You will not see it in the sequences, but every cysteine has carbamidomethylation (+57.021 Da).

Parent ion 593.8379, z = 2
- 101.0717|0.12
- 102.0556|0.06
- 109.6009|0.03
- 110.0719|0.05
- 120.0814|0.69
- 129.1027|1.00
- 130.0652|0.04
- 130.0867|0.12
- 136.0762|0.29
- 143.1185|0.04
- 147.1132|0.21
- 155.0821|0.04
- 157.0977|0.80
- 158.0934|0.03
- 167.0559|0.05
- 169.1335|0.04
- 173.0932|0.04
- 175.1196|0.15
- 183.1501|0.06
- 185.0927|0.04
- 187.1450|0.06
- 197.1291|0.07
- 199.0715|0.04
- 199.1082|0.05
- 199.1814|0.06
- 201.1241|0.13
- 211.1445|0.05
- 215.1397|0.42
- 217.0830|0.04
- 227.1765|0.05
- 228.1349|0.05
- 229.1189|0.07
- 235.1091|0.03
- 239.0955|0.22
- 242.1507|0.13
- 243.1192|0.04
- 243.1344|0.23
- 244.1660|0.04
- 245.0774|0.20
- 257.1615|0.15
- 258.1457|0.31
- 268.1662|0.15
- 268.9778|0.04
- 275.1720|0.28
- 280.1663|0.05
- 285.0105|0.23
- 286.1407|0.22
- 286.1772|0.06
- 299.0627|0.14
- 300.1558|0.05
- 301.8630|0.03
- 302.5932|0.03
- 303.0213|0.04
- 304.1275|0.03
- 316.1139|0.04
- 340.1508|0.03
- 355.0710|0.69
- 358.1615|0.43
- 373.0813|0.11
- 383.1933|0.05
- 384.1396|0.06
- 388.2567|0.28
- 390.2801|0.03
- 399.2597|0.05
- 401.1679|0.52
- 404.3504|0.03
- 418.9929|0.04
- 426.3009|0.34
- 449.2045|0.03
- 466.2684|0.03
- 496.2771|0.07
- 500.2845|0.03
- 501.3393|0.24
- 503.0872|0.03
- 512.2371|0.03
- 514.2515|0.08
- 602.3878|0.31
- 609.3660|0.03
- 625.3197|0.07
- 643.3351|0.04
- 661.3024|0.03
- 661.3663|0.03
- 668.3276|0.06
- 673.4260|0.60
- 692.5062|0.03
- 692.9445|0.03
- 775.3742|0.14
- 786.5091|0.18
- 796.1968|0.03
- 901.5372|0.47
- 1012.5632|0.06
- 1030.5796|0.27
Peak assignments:
* 129.1027 = a(1)
* 157.0977 = b(1)
* 673.4260 = y(6)
* 401.1679 = b(3)
* 901.5372 = y(8)
* 358.1615 = int(EDL)
* 215.1397 = int(TL)
* 258.1457 = a(2)
* 602.3878 = y(5)
* 275.1720 = y(2)
* 388.2567 = y(3)
* 1030.5796 = y(9)
* 501.3393 = y(4)
* 286.1407 = b(2)
* 147.1132 = y(1)
* 245.0774 = int(ED)
* 786.5091 = y(7)
* 268.1662 = int(LAT-H2O)
* 257.1615 = y(2)-H2O
* 201.1241 = int(DL-CO)
* 242.1507 = int(IQ)
* 101.0717 = Imm-Q
* 130.0867 = y(1)-NH3
* 514.2515 = b(4)
* 229.1189 = int(DL)
* 197.1291 = int(TL-H2O)
* 199.1814 = int(LI-CO)
* 668.3276 = b(6)-H2O
* 102.0556 = Imm-E
* 286.1772 = int(LAT)
* 1012.5632 = y(9)-H2O
* 187.1450 = int(TL-CO)
* 399.2597 = int(LATL)
* 300.1558 = int(DLA)
* 227.1765 = int(LI)
* 155.0821 = int(AT-H2O)
* 217.0830 = int(ED-CO)
* 173.0932 = int(AT)
* 340.1508 = int(EDL-H2O)
Best match: [Carbamyl]-LEDLATLIQK - almost certain, 99%
PTMs: carbamylation on the N-terminus | Formula: C52H91N13O18 | Theoretical neutral mass: 1185.6605 Da | Intensity explained: 63% | Bond coverage: 9 of 9 | Source protein: Unconventional myosin-Ib (MYO1B, O43795) | Residues: 704-713 | Species: Homo sapiens | Measured neutral mass: 1185.661 Da | Order not shown by the fragments: none

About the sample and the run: Derived from Homo sapiens. Conditions of this sample: material: kidney tissue; method: LC-MS/MS, Q Exactive HF. enzyme=trypsin. Fragmentation used: HCD.